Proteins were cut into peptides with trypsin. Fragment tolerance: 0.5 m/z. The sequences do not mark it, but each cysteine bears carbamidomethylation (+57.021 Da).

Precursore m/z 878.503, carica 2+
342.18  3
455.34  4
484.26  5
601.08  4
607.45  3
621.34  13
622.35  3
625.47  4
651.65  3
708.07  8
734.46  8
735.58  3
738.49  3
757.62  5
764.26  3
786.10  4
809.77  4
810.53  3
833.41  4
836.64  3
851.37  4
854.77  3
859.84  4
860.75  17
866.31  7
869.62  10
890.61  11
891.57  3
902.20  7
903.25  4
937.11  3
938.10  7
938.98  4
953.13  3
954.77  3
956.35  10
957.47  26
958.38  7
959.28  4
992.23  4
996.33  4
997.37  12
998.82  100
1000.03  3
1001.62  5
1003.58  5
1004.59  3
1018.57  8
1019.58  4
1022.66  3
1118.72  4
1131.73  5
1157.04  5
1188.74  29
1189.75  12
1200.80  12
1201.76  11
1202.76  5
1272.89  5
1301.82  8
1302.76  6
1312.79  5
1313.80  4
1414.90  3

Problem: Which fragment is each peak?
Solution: {"y4": 484.26, "y5": 621.34, "y6": 734.46, "y7": 833.41, "y8": 890.61, "y9": 1018.57, "y10": 1131.73, "y11": 1188.74, "y12": 1301.82, "y13": 1414.90, "y13++": 708.07, "y14++": 757.62, "b3": 342.18, "b4": 455.34, "b6": 625.47, "b7": 738.49, "b10": 1022.66, "b12": 1272.89, "y9-NH3": 1001.62, "b6-H2O": 607.45, "b11-NH3": 1118.72, "p-H2O++": 869.62, "y5 isotope": 622.35, "y6 isotope": 735.58, "y8 isotope": 891.57, "y9 isotope": 1019.58, "y11 isotope": 1189.75, "y12 isotope": 1302.76}

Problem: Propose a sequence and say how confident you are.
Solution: ELVLLGLQGVLHSSYK (confident, 99%)

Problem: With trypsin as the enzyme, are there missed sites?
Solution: None were missed.